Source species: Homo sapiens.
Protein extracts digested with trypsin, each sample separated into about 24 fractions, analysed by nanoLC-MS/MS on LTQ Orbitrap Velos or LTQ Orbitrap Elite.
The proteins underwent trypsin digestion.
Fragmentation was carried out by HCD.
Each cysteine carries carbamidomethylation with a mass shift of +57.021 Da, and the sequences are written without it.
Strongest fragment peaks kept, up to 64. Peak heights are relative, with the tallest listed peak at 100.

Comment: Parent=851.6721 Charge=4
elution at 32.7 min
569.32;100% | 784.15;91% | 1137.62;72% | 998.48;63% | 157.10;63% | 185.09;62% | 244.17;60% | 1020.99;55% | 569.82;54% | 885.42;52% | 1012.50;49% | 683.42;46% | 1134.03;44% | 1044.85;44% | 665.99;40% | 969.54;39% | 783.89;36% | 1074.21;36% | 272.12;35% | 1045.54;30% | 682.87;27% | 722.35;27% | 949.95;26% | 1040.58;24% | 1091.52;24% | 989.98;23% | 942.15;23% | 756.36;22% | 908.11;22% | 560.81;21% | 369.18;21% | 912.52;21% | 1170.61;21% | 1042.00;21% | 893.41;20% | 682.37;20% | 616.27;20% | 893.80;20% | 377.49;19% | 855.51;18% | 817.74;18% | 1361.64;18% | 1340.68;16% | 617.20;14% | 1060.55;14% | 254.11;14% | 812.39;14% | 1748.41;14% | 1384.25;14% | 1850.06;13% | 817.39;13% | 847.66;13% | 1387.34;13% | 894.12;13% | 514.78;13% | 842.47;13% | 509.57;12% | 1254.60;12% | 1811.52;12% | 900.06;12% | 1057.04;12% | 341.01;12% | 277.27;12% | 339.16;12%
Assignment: SPSPPDGSPAATPEIRVN[+0.9840]HEPEPAGGATPGATLPK [90%]
Modified residues: deamidation on N18
Formula: C147H231N41O52
Error: -2.9 ppm
Source protein: Myc box-dependent-interacting protein 1 (BIN1, O00499)
Order not fixed by the main ion series: S1-P2, P5-S8, P9-A10, A11-E14, I15-E20, P21-E22, A27-T28, P29-L33, P34-K35
Assignments: 157.10: a2; 185.09: b2; 244.17: y2; 254.11: b3-18; 272.12: b3; 369.18: b4; 560.81: y13-17^2; 569.32: y13^2; 682.37: y15^2; 682.87: y15^2 13C; 683.42: y7; 756.36: b22^3; 783.89: y32^4; 784.15: y32^4 13C; 812.39: b24^3; 855.51: y9; 893.41: b10; 893.80: y27^3; 912.52: y10; 969.54: y11; 1012.50: y31^3; 1020.99: b20^2; 1040.58: y12; 1044.85: y32^3; 1057.04: y21^2; 1134.03: b22^2; 1137.62: y13